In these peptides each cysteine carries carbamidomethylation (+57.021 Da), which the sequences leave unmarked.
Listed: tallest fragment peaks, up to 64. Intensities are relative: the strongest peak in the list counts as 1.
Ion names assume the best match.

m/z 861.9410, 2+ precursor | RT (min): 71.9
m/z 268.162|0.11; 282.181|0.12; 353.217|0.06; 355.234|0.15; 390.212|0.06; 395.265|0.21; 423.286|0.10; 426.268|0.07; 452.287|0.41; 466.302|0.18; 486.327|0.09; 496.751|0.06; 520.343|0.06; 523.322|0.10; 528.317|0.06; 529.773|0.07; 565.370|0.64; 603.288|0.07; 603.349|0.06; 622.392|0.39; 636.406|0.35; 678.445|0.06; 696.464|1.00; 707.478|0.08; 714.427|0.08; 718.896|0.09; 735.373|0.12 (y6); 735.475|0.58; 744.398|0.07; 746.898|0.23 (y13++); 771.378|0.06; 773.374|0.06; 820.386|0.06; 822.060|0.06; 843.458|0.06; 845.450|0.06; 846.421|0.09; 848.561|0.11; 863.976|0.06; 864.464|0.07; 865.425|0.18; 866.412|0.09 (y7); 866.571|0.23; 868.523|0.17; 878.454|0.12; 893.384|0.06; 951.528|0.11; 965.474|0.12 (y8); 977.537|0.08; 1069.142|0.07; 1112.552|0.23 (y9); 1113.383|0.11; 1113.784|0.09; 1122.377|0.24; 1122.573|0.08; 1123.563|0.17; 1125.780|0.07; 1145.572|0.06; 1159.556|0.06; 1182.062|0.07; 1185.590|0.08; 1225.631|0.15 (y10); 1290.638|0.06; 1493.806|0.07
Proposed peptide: ETPGLLFVMMQESLK
Estimated probability: 90%
Not ruled out: none
Modified residues: none | Monoisotopic mass: 1721.8732 Da | Share of listed intensity explained: 10%

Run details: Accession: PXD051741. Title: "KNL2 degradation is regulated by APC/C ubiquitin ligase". Sample species: Arabidopsis thaliana. Sample details: extract: IgG bead affinity purification, in-gel tryptic digest. The digest was prepared with trypsin. The mass spectrometer was maXis.